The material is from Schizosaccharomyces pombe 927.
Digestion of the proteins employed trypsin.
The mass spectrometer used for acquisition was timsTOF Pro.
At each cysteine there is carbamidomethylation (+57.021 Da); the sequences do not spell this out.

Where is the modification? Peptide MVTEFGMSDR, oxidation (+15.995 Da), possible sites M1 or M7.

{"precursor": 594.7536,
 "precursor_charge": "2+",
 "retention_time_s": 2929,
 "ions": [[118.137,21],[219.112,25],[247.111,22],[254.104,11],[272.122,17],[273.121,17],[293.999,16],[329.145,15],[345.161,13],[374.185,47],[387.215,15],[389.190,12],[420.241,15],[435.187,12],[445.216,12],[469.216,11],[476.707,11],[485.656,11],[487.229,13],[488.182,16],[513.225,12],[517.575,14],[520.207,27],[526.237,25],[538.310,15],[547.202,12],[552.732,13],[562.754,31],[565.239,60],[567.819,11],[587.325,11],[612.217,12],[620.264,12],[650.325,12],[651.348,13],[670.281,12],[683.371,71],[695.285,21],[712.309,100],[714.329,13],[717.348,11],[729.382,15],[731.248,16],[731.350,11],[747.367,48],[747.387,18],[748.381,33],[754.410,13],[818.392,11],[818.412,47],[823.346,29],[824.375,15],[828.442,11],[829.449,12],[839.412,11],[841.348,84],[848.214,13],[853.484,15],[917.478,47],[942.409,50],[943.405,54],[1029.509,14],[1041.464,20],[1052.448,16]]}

Putting the modification on M1 matches y(5)+ at 565.239, y(6)+ at 712.309 and y(7)+ at 841.348; putting it on M7 does not. The site is M1, that is, M[+15.9949]VTEFGMSDR.

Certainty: secure, 99%
Explained peaks: [(219.11, "a(2)+"), (247.11, "b(2)+"), (273.12, "y(2)-NH3+"), (435.19, "int TEFG"), (562.75, "precursor-CH4SO++"), (565.24, "y(5)+"), (695.29, "y(6)-NH3+"), (712.31, "y(6)+"), (823.35, "y(7)-H2O+"), (841.35, "y(7)+"), (942.41, "y(8)+"), (943.41, "y(8)+ isotope"), (1041.46, "y(9)+")]
Looks chimeric with: DGVVAPIQM[+15.9949]DK, charge 2, m/z 594.80; its peaks: b(3)+ 272.12, y(6)+ 747.37, y(7)+ 818.41, y(8)+ 917.48